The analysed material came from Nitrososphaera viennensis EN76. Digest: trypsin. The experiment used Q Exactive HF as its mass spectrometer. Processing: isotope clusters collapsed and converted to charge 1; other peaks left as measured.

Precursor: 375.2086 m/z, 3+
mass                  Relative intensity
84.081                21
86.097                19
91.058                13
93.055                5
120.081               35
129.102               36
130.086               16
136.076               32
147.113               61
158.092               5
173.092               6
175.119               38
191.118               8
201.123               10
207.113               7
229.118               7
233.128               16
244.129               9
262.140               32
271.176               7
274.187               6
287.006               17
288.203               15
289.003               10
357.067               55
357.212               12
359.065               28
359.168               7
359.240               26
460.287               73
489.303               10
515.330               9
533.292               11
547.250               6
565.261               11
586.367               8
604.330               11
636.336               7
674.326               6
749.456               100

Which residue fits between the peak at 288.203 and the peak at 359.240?
They sit 71.037 apart, and that matches alanine (A) (residue mass 71.037).

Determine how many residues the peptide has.
The peptide is 10 residues long.

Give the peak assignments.
y1 = 175.119 | y2 = 288.203 | y3 = 359.240 | y4 = 460.287 | b5 = 565.261 | y1-NH3 = 158.092 | y2-NH3 = 271.176 | b5-H2O = 547.250 | imm. K-NH3 = 84.081 | imm. L/I = 86.097 | imm. Y = 136.076

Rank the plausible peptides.
#1 AKYDSVTALR [98%]

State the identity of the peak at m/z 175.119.
mz=175.119; ion=y1; description=the last residue (R), charge 1+